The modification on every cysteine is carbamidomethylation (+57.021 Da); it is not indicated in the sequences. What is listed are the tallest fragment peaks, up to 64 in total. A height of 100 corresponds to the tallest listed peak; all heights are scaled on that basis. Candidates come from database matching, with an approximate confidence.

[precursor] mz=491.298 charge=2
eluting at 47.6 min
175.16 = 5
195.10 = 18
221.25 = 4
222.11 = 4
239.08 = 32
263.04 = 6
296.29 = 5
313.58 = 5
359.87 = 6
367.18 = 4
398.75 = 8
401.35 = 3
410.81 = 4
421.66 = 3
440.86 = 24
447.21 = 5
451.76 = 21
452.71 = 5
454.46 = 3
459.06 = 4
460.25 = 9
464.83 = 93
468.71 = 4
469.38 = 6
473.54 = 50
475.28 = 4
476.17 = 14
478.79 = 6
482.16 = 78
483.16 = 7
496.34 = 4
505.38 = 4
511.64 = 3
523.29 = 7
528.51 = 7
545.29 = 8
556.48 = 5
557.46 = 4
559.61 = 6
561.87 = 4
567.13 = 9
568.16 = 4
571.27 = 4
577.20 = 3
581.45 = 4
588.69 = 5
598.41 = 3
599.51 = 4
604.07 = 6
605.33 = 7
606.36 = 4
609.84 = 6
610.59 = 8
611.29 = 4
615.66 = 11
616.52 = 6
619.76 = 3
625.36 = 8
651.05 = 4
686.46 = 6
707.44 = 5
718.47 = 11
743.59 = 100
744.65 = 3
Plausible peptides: {"THGATLLIR": 0.99}
PTMs: none
Chemical formula: C43H76N14O12
Monoisotopic mass: 980.5767 Da
Matched intensity: 39%
Bonds covered: 6 of 8
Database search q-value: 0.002
Peaks accounted for: y7+ at 743.59, prec-H2O++ at 482.16, b2+ at 239.08, y8++ at 440.86, y5+ at 615.66, y6+ at 686.46, b3+ at 296.29, y1+ at 175.16, b2-H2O+ at 221.25, b6+ at 581.45, b4+ at 367.18, y7+ M+1 at 744.65, y3+ at 401.35

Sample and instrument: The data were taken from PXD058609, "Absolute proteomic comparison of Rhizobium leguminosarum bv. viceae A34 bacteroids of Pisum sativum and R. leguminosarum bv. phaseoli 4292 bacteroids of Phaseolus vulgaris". Recorded for this sample: material: root nodule bacteroids. The proteins were cleaved with trypsin. Tandem mass spectra were obtained on LTQ Orbitrap by means of CID fragmentation. Fragments were measured at unit resolution, so match them within 0.5 m/z.